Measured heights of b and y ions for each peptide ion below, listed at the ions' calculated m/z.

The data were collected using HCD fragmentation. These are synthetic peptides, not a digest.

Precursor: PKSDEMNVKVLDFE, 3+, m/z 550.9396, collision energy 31
<peaks>
148.060=100 <y1>
678.845=67 <b12 2+>
295.129=30 <y2>
901.408=25 <b8>
621.332=23 <b11 2+>
752.379=22 <b13 2+>
226.155=19 <b2>
564.790=19 <b10 2+>
688.297=13 <b6>
750.403=12 <y6>
802.340=12 <b7>
622.308=9 <y5>
428.214=8 <b4>
515.255=7 <b9 2+>
557.257=7 <b5>
963.515=4 <y8>
1029.503=4 <b9>
313.187=3 <b3>
849.472=3 <y7>
401.674=2 <b7 2+>
410.156=2 <y3>
451.208=2 <b8 2+>
612.302=2 <y10 2+>
1241.656=2 <b11>
</peaks>

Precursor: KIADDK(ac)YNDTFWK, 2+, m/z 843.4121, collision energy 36
<peaks>
333.192=100 <y2>
147.113=47 <y1>
581.308=43 <y4>
973.441=33 <y7>
480.261=30 <y3>
1444.638=30 <y11>
810.378=25 <y6>
428.250=20 <b4>
696.335=20 <y5>
713.383=20 <b6>
242.186=18 <b2>
313.223=18 <b3>
1258.574=18 <y9>
543.277=15 <b5>
1105.516=15 <b9>
876.446=12 <b7>
1353.632=12 <b11>
1206.564=10 <b10>
990.489=8 <b8>
553.262=5 <b9 2+>
603.786=5 <b10 2+>
1143.547=5 <y8>
1373.601=5 <y10>
1557.722=5 <y12>
</peaks>

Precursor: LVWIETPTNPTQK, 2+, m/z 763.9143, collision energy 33
<peaks>
785.415=100 <y7>
473.272=75 <y4>
1015.505=75 <y9>
399.239=67 <b3>
886.463=56 <y8>
213.160=35 <b2>
1128.589=33 <y10>
587.315=14 <y5>
1314.669=14 <y11>
512.323=10 <b4>
147.113=6 <y1>
275.171=6 <y2>
688.362=6 <y6>
376.219=5 <y3>
393.211=3 <y7 2+>
641.366=3 <b5>
742.413=3 <b6>
443.735=2 <y8 2+>
</peaks>

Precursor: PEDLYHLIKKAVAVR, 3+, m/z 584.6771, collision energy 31
<peaks>
763.464=100 <y13 2+>
827.986=74 <y14 2+>
175.119=49 <y1>
515.330=36 <y5>
227.103=30 <b2>
649.409=30 <y11 2+>
771.520=30 <y7>
378.172=28 <b6 2+>
342.130=23 <b3>
567.877=21 <y10 2+>
884.604=19 <y8>
705.951=17 <y12 2+>
434.714=15 <b7 2+>
444.293=13 <y4>
868.420=13 <b7>
386.264=11 <y7 2+>
499.348=11 <y9 2+>
997.688=11 <y9>
322.216=9 <y6 2+>
455.214=9 <b4>
491.256=9 <b8 2+>
619.351=9 <b10 2+>
442.806=6 <y8 2+>
555.303=6 <b9 2+>
654.869=6 <b11 2+>
704.403=6 <b12 2+>
981.504=6 <b8>
345.224=4 <y3>
618.277=4 <b5>
789.456=4 <b14 2+>
</peaks>